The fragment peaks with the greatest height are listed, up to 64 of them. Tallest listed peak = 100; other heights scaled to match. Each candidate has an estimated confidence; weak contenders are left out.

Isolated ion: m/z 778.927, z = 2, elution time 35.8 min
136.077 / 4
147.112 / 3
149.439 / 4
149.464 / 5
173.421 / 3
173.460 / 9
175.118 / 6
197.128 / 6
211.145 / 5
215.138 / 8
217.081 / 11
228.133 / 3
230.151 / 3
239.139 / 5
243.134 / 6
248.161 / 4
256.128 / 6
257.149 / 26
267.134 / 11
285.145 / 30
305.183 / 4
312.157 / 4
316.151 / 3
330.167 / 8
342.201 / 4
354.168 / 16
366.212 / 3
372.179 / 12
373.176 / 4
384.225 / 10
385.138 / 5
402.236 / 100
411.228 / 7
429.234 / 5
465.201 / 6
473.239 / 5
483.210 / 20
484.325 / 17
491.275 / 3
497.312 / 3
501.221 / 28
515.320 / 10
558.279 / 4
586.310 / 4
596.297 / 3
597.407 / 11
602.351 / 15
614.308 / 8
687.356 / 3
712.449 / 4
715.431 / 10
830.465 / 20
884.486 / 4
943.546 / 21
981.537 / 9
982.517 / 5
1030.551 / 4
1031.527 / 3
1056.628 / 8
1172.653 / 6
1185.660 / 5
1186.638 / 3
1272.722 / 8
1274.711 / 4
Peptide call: (ac)-LESEIIDISLPGTK
Probability correct: 0.85
PTMs: acetylation on the N-terminus
Molecular formula: C69H117N15O25
Matched intensity: 74%
Bond coverage: 12 of 13
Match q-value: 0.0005
Observed mass: 1555.839 Da
Stretches of unproven order: L1-E2
Labelled peaks:
136.077 / 4 <?>
147.112 / 3 <y_1>
149.439 / 4 <?>
149.464 / 5 <?>
173.421 / 3 <?>
173.460 / 9 <?>
175.118 / 6 <?>
197.128 / 6 <?>
211.145 / 5 <internal-LP>
215.138 / 8 <internal-EI-CO>
217.081 / 11 <internal-ES>
228.133 / 3 <?>
230.151 / 3 <y_2-H2O>
239.139 / 5 <?>
243.134 / 6 <internal-EI>
248.161 / 4 <y_2>
256.128 / 6 <internal-PGT>
257.149 / 26 <a_2>
267.134 / 11 <b_2-H2O>
285.145 / 30 <b_2>
305.183 / 4 <y_3>
312.157 / 4 <internal-SEI-H2O>
316.151 / 3 <internal-DIS>
330.167 / 8 <internal-SEI>
342.201 / 4 <internal-IID>
354.168 / 16 <b_3-H2O>
366.212 / 3 <?>
372.179 / 12 <b_3>
373.176 / 4 <?>
384.225 / 10 <y_4-H2O>
385.138 / 5 <?>
402.236 / 100 <y_4>
411.228 / 7 <?>
429.234 / 5 <internal-IDIS>
465.201 / 6 <?>
473.239 / 5 <?>
483.210 / 20 <b_4-H2O>
484.325 / 17 <?>
491.275 / 3 <?>
497.312 / 3 <y_5-H2O>
501.221 / 28 <b_4>
515.320 / 10 <y_5>
558.279 / 4 <?>
586.310 / 4 <a_5>
596.297 / 3 <b_5-H2O>
597.407 / 11 <?>
602.351 / 15 <y_6>
614.308 / 8 <b_5>
687.356 / 3 <?>
712.449 / 4 <?>
715.431 / 10 <y_7>
830.465 / 20 <y_8>
884.486 / 4 <?>
943.546 / 21 <y_9>
981.537 / 9 <?>
982.517 / 5 <?>
1030.551 / 4 <?>
1031.527 / 3 <?>
1056.628 / 8 <y_10>
1172.653 / 6 <?>
1185.660 / 5 <y_11>
1186.638 / 3 <?>
1272.722 / 8 <y_12>
1274.711 / 4 <?>

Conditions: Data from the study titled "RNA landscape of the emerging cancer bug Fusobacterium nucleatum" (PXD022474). Biological source: Fusobacterium nucleatum subsp. nucleatum ATCC 23726. Experimental condition: strain: ATCC 23726. Peptides were generated by digestion with trypsin. The fragmentation method was HCD, and the measurements were made on Orbitrap Fusion.